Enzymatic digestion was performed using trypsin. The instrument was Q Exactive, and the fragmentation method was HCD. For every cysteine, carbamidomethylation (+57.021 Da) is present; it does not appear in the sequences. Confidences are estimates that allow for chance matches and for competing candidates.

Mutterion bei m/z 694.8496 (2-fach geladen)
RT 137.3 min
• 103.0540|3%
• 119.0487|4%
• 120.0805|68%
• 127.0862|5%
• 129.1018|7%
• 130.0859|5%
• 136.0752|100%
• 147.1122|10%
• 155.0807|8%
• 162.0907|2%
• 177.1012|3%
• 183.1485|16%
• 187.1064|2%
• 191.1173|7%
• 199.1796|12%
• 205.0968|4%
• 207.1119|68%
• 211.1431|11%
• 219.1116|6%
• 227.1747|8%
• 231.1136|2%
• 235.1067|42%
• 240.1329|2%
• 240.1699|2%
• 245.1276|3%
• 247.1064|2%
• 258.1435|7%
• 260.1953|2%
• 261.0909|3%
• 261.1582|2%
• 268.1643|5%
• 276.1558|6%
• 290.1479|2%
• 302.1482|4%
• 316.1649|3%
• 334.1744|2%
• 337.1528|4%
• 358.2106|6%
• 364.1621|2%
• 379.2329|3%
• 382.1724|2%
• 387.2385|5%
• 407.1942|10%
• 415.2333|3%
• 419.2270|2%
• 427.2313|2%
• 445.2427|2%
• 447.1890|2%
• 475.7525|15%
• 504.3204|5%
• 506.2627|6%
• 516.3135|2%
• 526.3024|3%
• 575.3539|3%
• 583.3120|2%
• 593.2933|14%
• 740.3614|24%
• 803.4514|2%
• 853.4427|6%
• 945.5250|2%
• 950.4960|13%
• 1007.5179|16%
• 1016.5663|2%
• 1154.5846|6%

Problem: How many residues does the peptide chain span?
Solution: Peptide length = 12 residues.

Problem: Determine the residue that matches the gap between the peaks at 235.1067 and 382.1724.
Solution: Measured gap 147.0657 versus residue mass 147.0684: a match to phenylalanine (F).

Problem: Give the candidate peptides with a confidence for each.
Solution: YAFGPLFSVMEK
Match probability: 99%

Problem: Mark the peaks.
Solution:
m/z 120.08: F immonium
m/z 127.09: internal GP-CO
m/z 129.10: y1-H2O
m/z 130.09: y1-NH3
m/z 136.08: Y immonium
m/z 147.11: y1
m/z 155.08: internal GP
m/z 177.10: internal FG-CO
m/z 183.15: internal PL-CO
m/z 187.11: internal SV
m/z 191.12: internal AF-CO
m/z 205.10: internal FG
m/z 207.11: a2
m/z 211.14: internal PL
m/z 219.11: internal AF
m/z 231.11: internal VM
m/z 235.11: b2
m/z 258.14: y2-H2O
m/z 261.09: internal ME
m/z 261.16: internal LF
m/z 268.16: internal GPL
m/z 276.16: y2
m/z 302.15: internal FGP
m/z 316.16: internal FSV-H2O
m/z 334.17: internal FSV
m/z 358.21: internal PLF
m/z 364.16: b3-H2O
m/z 382.17: b3
m/z 407.19: y3
m/z 415.23: internal FGPL
m/z 445.24: internal PLFS
m/z 447.19: internal SVME
m/z 475.75: y8^2+
m/z 506.26: y4
m/z 593.29: y5
m/z 740.36: y6
m/z 853.44: y7
m/z 950.50: y8
m/z 1007.52: y9
m/z 1154.58: y10

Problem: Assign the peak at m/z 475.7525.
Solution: That's y8^2+ at m/z 475.7525, in other words the last 8 residues (PLFSVMEK), charge 2+.